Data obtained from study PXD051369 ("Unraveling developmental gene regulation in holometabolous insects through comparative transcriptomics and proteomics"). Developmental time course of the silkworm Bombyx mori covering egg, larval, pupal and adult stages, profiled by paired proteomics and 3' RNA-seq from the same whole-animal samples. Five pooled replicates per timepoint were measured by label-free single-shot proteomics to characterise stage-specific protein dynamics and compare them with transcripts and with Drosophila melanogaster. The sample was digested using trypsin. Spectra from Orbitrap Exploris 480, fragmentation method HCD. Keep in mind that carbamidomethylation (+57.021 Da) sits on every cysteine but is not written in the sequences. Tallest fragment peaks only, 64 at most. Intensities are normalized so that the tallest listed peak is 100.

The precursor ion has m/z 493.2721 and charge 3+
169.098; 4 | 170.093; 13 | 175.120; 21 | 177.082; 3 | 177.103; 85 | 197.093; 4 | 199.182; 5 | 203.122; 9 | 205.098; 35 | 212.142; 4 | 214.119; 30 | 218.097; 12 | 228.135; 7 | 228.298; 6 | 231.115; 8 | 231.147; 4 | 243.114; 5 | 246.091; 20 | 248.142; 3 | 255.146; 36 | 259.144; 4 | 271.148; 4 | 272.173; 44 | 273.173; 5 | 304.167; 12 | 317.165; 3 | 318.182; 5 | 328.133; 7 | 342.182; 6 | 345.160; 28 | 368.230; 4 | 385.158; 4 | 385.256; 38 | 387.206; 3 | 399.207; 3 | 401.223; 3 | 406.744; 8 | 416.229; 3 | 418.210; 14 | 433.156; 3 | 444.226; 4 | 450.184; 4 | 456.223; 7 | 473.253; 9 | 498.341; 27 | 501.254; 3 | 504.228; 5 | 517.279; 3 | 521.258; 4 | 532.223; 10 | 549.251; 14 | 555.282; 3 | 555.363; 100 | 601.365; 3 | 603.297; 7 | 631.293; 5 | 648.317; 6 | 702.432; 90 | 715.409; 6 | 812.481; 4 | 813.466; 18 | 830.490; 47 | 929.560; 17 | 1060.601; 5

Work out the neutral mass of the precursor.
The expression (m/z − 1.00728) × 3 evaluates to 1476.794 Da.

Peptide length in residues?
13 residues long.

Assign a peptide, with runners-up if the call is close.
GFVNMVQFGLLPR
P(correct): 99%

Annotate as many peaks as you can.
175.120 -> y1, 177.103 -> a2, 203.122 -> internal MV-CO, 205.098 -> b2, 214.119 -> internal VN, 218.097 -> internal NM-CO, 228.135 -> internal VQ, 231.115 -> internal MV, 246.091 -> internal NM, 255.146 -> y2-NH3, 272.173 -> y2, 304.167 -> b3, 318.182 -> internal FGL, 345.160 -> internal VNM, 368.230 -> y3-NH3, 385.256 -> y3, 418.210 -> b4, 444.226 -> internal VNMV, 498.341 -> y4, 521.258 -> a5, 532.223 -> b5-NH3, 549.251 -> b5, 555.363 -> y5, 631.293 -> b6-NH3, 648.317 -> b6, 702.432 -> y6, 813.466 -> y7-NH3, 830.490 -> y7, 929.560 -> y8, 1060.601 -> y9